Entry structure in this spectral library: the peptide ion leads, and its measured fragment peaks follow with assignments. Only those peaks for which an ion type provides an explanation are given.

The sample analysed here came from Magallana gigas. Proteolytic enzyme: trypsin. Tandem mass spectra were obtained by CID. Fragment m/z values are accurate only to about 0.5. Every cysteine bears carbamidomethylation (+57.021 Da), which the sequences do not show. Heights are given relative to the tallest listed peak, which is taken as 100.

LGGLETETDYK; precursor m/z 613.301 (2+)
228.09[8%] "b3+" | 310.22[21%] "y2+" | 341.25[7%] "b4+" | 425.28[9%] "y3+" | 442.25[7%] "a5+" |
452.28[4%] "b5-H2O+" | 470.32[9%] "b5+" | 471.28[4%] "b5+ isotope" | 526.22[17%] "y4+" | 527.18[6%] "y4+ isotope" |
571.39[4%] "b6+" | 604.11[100%] "prec-H2O++" | 655.30[14%] "y5+" | 656.47[7%] "y5+ isotope" | 700.35[46%] "b7+" |
701.36[19%] "b7+ isotope" | 756.33[57%] "y6+" | 757.36[20%] "y6+ isotope" | 867.44[8%] "y7-H2O+" | 885.35[64%] "y7+" |
886.34[24%] "y7+ isotope" | 898.37[8%] "b9-H2O+" | 916.40[31%] "b9+" | 917.41[11%] "b9+ isotope" | 998.44[6%] "y8+" |
1055.44[18%] "y9+" | 1056.52[10%] "y9+ isotope" | 1079.41[5%] "b10+" | 1112.43[13%] "y10+" | 1113.42[6%] "y10+ isotope"
Estimated confidence: very high, 99%

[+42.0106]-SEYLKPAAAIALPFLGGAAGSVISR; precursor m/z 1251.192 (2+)
422.16[12%] "b3+" | 423.16[2%] "b3+ isotope" | 535.22[11%] "b4+" | 536.33[3%] "b4+ isotope" | 817.48[2%] "y9+" |
874.42[9%] "y10+" | 984.35[16%] "y21++" | 987.47[4%] "y11+" | 988.50[2%] "y11+ isotope" | 1086.55[2%] "b10+" |
1122.03[4%] "y23++" | 1157.64[4%] "b11+" | 1158.55[2%] "b11+ isotope" | 1231.64[90%] "y13+" | 1232.65[49%] "y13+ isotope" |
1270.86[4%] "b12+" | 1271.77[3%] "b12+ isotope" | 1344.67[25%] "y14+" | 1345.75[12%] "y14+ isotope" | 1415.75[31%] "y15+" |
1416.82[23%] "y15+ isotope" | 1514.75[2%] "b14+" | 1528.89[16%] "y16+" | 1529.92[13%] "y16+ isotope" | 1599.95[18%] "y17+" |
1600.93[13%] "y17+ isotope" | 1627.94[3%] "b15+" | 1670.93[6%] "y18+" | 1839.10[92%] "y20+" | 1840.11[100%] "y20+ isotope"
Estimated confidence: very high, 99%

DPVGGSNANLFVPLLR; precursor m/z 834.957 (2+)
312.25[3%] "b3+" | 481.42[3%] "y4-NH3+" | 498.40[100%] "y4+" | 499.39[17%] "y4+ isotope" | 597.47[27%] "y5+" |
598.53[8%] "y5+ isotope" | 627.39[5%] "b7+" | 698.45[9%] "b8+" | 699.52[3%] "b8+ isotope" | 744.59[24%] "y6+" |
745.56[8%] "y6+ isotope" | 777.72[10%] "y15++" | 812.59[10%] "b9+" | 813.49[6%] "b9+ isotope" | 826.33[29%] "prec-H2O++" |
857.63[11%] "y7+" | 858.52[4%] "y7+ isotope" | 908.56[6%] "b10-NH3+" | 909.43[4%] "b10-NH3+ isotope" | 925.54[10%] "b10+" |
926.59[5%] "b10+ isotope" | 971.63[14%] "y8+" | 972.62[7%] "y8+ isotope" | 1042.66[10%] "y9+" | 1043.72[5%] "y9+ isotope" |
1055.54[7%] "b11-NH3+" | 1056.55[4%] "b11-NH3+ isotope" | 1072.52[12%] "b11+" | 1073.63[6%] "b11+ isotope" | 1153.63[7%] "b12-H2O+" |
1154.60[19%] "b12-NH3+" | 1155.55[7%] "b12-NH3+ isotope" | 1171.63[41%] "b12+" | 1172.63[23%] "b12+ isotope" | 1243.85[5%] "y11+" |
1300.77[5%] "y12+" | 1301.81[3%] "y12+ isotope" | 1357.82[15%] "y13+" | 1358.80[10%] "y13+ isotope" | 1494.86[4%] "b15+"
Estimated confidence: very high, 99%

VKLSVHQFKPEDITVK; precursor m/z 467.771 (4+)
341.29[3%] "b3+" | 432.31[12%] "b11+++" | 510.10[9%] "y13+++" | 547.81[100%] "y14+++" | 590.38[20%] "y15+++" |
687.38[40%] "y6-NH3+" | 688.35[15%] "y6-NH3+ isotope" | 801.43[3%] "y7+"
Estimated confidence: high, 95%